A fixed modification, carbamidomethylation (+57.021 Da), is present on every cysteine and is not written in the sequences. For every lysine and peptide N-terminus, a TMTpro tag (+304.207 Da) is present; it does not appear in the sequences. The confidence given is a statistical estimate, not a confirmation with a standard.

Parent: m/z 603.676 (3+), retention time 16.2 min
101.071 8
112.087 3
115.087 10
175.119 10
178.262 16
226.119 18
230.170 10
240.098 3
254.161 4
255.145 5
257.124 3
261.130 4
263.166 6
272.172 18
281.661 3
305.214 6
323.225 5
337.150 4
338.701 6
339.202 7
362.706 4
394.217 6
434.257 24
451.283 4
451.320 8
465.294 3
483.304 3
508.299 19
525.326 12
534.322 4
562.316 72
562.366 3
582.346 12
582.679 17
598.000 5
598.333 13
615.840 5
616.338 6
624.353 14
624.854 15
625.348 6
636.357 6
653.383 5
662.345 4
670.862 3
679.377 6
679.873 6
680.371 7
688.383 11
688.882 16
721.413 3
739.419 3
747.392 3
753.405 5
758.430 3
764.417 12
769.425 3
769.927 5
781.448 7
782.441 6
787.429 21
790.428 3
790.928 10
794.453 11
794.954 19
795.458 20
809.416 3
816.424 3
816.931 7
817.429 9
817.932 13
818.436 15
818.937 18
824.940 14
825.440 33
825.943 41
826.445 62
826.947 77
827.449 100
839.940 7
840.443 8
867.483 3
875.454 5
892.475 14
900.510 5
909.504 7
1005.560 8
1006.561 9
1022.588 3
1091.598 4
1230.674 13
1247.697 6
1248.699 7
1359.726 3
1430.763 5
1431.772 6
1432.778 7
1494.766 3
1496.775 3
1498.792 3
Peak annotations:
y1 +R: 175.119
y2 +P: 272.172
y4 +PR: 525.326
y4++: 263.166
y5 +Q: 653.383
y6 +Q: 781.448
y7 +Q: 909.504
y8 +L: 1022.588
y10 +PQ: 1247.697
y10++: 624.353
y11++ +Q: 688.383
b1 +E: 434.257
b2 +Q: 562.316
b4 +PQ: 787.429
b5 +L: 900.510
b10++: 769.425
y2-H2O: 254.161
y2-NH3: 255.145
y4-NH3: 508.299
y5-NH3: 636.357
y6-NH3: 764.417
y7-NH3: 892.475
y8-NH3: 1005.560
y10-NH3: 1230.674
y10-NH3++: 615.840
y11-NH3++: 679.873
a2: 534.322
parent-NH3+++: 598.000
internal PQL: 339.202
immonium Q: 101.071
immonium R-NH3: 112.087
intact tag: 305.214
y10-NH3++ M+1: 616.338
y10++ M+1: 624.854
y11-NH3++ M+1: 680.371
y11++ M+1: 688.882
b10++ M+1: 769.927
y8-NH3 M+1: 1006.561
y10 M+1: 1248.699
Candidates: {"EQPQLQQQPRPR": "99%"}
PTMs: only the fixed ones; Chemical formula: C71[13C]7H130N24[15N]2O23; Intensity explained: 37%; Protein's organism: Mus musculus; Precursor neutral mass: 1808.006 Da

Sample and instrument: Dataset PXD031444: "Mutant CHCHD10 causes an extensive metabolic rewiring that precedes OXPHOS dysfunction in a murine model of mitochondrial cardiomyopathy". In terms of species, the sample is from Mus musculus. Experimental condition: material: heart. Protease: trypsin. Spectra from Orbitrap Fusion Lumos, fragmentation method HCD.